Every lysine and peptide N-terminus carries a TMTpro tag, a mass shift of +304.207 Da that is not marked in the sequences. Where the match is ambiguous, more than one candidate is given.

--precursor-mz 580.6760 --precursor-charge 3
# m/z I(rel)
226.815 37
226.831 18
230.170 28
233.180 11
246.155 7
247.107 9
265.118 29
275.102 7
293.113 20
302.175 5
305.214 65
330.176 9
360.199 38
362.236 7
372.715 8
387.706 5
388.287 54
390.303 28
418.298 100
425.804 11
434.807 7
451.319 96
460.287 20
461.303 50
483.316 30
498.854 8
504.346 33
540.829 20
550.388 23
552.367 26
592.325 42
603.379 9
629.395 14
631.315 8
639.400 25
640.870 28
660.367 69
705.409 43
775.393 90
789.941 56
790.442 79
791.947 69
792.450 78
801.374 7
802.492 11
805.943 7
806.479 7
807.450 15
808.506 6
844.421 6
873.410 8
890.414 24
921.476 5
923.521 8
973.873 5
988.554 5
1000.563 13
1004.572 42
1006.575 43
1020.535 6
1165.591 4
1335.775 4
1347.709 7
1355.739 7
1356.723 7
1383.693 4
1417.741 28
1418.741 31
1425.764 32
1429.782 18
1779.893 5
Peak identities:
246.155 y2 +AR
460.287 y4 +LT
660.367 y6 +AE
775.393 y7 +D
890.414 y8 +N(+0.98)
418.298 b1 +I
425.804 b2^2 +K
483.316 b3^2 +N(+0.98)
540.829 b4^2 +D
640.870 b6^2 +AE
330.176 y3-17
390.303 a1
305.214 whole tag
Best match: IKN(+0.98)DAELTAR 0.99
Modifications: deamidation on N3
Theoretical neutral mass: 1739.0074 Da
Mass error: -0.7 ppm
Matched intensity: 28%
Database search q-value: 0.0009
Protein's organism: Bdellovibrio bacteriovorus
Neutral mass: 1739.006 Da

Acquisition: Protein digestion was performed with trypsin. Spectra from Orbitrap Fusion Lumos.